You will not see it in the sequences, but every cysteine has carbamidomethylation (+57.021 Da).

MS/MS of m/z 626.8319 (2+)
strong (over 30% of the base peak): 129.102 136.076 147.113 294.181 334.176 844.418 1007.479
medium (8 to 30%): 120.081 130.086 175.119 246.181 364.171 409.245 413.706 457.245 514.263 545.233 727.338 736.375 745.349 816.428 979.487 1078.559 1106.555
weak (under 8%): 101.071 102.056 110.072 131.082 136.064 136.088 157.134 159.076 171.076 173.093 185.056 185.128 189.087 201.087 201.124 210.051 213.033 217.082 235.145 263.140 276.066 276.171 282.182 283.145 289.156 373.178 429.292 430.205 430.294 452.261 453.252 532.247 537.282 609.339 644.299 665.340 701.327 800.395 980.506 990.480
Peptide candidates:
1) RTGDDVTVYVK (0.99)
Elemental formula: C54H89N15O19
Calculated monoisotopic mass: 1251.6459 Da
Precursor mass error: +2.7 ppm
Share of listed intensity explained: 65%
Bond coverage: 7 of 10
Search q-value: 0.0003
Protein match: TransThyretin-Related family domain (CELE_F17E9.4, O61522)
Location: 108-118
Protein's organism: Caenorhabditis elegans
Marked peaks: y1-18 129.10, y1-17 130.09, int(TG-28) 131.08, immonium Y 136.08, y1 147.11, int(TG) 159.08, int(VT) 201.12, int(VY-28) 235.15, y2 246.18, int(VY) 263.14, b7-18^2+ 364.17, b7^2+ 373.18, y3 409.25, b8-18^2+ 413.71, b4 430.21, b5 545.23, b6 644.30, b7-18 727.34, b7 745.35, a8 816.43, b8 844.42, a9 979.49, b9 1007.48, a10 1078.56, b10 1106.56

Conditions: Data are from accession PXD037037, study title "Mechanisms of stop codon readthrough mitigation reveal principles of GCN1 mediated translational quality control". Species in the dataset: Caenorhabditis elegans and Homo sapiens. Digestion protease: trypsin. Instrument = Q Exactive HF; fragmentation = HCD.